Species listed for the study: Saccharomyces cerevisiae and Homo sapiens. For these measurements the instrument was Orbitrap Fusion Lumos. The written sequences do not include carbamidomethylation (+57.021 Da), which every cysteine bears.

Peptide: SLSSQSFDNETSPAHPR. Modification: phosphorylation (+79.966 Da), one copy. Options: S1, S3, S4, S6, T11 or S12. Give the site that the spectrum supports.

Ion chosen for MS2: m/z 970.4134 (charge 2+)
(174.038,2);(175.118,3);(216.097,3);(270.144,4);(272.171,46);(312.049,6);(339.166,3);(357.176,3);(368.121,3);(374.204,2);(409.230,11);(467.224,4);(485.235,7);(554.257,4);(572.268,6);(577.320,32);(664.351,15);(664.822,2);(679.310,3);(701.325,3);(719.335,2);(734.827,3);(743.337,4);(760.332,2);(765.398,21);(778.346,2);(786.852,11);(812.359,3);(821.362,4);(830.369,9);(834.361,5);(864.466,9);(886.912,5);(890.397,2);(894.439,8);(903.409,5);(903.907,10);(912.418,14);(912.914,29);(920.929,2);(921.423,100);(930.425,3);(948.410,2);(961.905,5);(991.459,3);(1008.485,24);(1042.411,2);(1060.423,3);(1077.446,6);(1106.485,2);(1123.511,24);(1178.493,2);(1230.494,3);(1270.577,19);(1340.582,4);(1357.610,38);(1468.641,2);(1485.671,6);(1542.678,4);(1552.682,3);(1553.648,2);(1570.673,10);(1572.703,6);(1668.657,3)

Fits S1, not S3: y15^2 at 830.369 and y16^2 at 886.912. y14^2 at 786.852, y15^2 at 830.369 and y14 at 1572.703 can be matched with the modification on S1, but not with it on S4. The ion evidence from y14^2 at 786.852, y15^2 at 830.369 and y12 at 1357.610 matches a modified S1 and not a modification on S6. The modification sits at S1, so the peptide is S[Phospho]LSSQSFDNETSPAHPR.

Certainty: 0.90
Also possible: SLS[Phospho]SQSFDNETSPAHPR [0.05]
Fragment ions, taking the likeliest candidate: 921.423 -> precursor-98^2; 272.171 -> y2; 1357.610 -> y12; 577.320 -> y5; 1123.511 -> y10; 1008.485 -> y9; 765.398 -> y7; 1270.577 -> y11; 664.351 -> y6; 786.852 -> y14^2; 409.230 -> y3; 1570.673 -> b15-98; 830.369 -> y15^2; 894.439 -> y8; 485.235 -> b5-98; 1572.703 -> y14; 1077.446 -> b10-98; 1485.671 -> y13; 572.268 -> b6-98; 886.912 -> y16^2; 961.905 -> precursor-17^2; 834.361 -> b8-98; 270.144 -> b3-98; 821.362 -> y15-18^2; 743.337 -> y13^2; 1340.582 -> y12-17; 175.118 -> y1; 679.310 -> y12^2; 734.827 -> y13-17^2; 357.176 -> b4-98; 368.121 -> b3; 991.459 -> y9-17; 216.097 -> internal SQ; 1668.657 -> b15; 1106.485 -> y10-17; 1468.641 -> y13-17; 778.346 -> y14-17^2; 1178.493 -> b11-98; 719.335 -> b7-98; 948.410 -> b9-98